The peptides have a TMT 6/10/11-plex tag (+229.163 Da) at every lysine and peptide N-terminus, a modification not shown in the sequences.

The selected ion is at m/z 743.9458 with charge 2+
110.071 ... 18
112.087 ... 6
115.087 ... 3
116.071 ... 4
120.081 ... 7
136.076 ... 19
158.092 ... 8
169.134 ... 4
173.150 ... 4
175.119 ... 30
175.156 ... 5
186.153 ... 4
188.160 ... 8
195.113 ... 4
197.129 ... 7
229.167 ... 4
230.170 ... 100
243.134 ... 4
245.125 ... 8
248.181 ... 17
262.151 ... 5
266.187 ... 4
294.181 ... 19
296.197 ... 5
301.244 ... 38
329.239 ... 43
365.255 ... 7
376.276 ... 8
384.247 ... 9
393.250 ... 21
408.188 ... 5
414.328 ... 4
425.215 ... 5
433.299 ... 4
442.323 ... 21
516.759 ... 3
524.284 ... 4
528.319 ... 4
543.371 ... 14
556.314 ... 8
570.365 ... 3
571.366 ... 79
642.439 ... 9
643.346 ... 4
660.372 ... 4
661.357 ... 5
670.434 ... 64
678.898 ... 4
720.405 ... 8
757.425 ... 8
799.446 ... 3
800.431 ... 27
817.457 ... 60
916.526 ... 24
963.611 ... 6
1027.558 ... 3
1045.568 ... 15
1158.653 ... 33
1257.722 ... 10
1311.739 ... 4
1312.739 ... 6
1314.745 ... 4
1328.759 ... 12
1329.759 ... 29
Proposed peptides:
  VLEVPPVVYSR 99%
Matched intensity: 78% | Observed mass: 1485.877 Da
Labelled peaks: [(112.087, "immonium R-NH3"), (136.076, "immonium Y"), (158.092, "y1-NH3"), (169.134, "VP-CO internal"), (175.119, "y1"), (195.113, "PP internal"), (197.129, "VP internal"), (230.170, "intact tag"), (243.134, "LE internal"), (245.125, "y2-NH3"), (262.151, "y2"), (294.181, "VPP internal"), (296.197, "PVV internal"), (301.244, "a1"), (329.239, "b1"), (393.250, "VPPV internal"), (408.188, "y3-NH3"), (414.328, "a2"), (425.215, "y3"), (442.323, "b2"), (524.284, "y4"), (543.371, "a3"), (556.314, "PPVVY internal"), (571.366, "b3"), (642.439, "a4"), (643.346, "PPVVYS internal"), (670.434, "b4"), (720.405, "y6"), (799.446, "y7-H2O"), (800.431, "y7-NH3"), (817.457, "y7"), (916.526, "y8"), (963.611, "b7"), (1027.558, "y9-H2O"), (1045.568, "y9"), (1158.653, "y10")]

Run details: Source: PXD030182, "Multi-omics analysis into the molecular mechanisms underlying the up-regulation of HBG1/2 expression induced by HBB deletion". Biological source: Homo sapiens. Sample details: strain: HUDEP2; material: cells; mixed conditions: wild type and HBB knockout. The digestion used trypsin. The mass spectrometer used was LTQ Orbitrap, with HCD as the fragmentation method.